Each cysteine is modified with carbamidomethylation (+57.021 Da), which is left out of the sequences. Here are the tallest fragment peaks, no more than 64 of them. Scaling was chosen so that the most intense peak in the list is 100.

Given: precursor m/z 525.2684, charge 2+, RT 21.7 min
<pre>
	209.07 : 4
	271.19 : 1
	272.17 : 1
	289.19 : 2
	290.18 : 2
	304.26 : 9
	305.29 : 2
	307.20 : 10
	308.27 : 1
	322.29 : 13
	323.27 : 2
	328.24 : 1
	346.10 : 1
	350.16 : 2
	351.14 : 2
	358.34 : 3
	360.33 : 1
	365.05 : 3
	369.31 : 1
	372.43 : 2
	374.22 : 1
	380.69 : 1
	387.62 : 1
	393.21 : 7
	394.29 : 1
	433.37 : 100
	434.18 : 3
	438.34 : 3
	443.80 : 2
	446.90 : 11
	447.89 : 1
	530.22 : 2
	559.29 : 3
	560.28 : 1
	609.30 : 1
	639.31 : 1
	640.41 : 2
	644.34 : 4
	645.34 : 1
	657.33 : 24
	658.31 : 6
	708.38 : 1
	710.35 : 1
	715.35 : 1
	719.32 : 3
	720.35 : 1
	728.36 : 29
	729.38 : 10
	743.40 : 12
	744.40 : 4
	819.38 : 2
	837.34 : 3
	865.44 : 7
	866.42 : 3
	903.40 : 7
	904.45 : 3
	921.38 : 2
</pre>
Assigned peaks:
* 433.37 = y7²⁺
* 728.36 = y6
* 657.33 = y5
* 322.29 = b3
* 743.40 = b7
* 307.20 = y2
* 729.38 = y6+i
* 304.26 = b3-H2O
* 393.21 = b4
* 865.44 = y7
* 903.40 = b8
* 658.31 = y5+i
* 744.40 = b7+i
* 644.34 = b6
* 904.45 = b8+i
* 866.42 = y7+i
* 289.19 = y2-H2O
* 394.29 = b4+i
* 645.34 = b6+i
What it could be:
* AIHAHNVCK (firm)
Mods: only the fixed ones | Matched intensity: 76% | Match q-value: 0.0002 | Protein: Fibrinogen C-terminal domain-containing protein (B9G79_06395, A0A1Z3N6X0) | Residues: 36-44 | Species: Bdellovibrio bacteriovorus

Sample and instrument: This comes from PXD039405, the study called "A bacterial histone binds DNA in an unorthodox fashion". Conditions of this sample: organism: Bdellovibrio bacteriovorus; material: cells; extract: sucrose gradient top fraction (soluble cytosolic proteins); method: LTQ Orbitrap Velos, CID, 120 min stepped gradient. The digest was prepared with trypsin. Fragmentation mode: CID. Expect fragment mass errors of up to 0.5 m/z.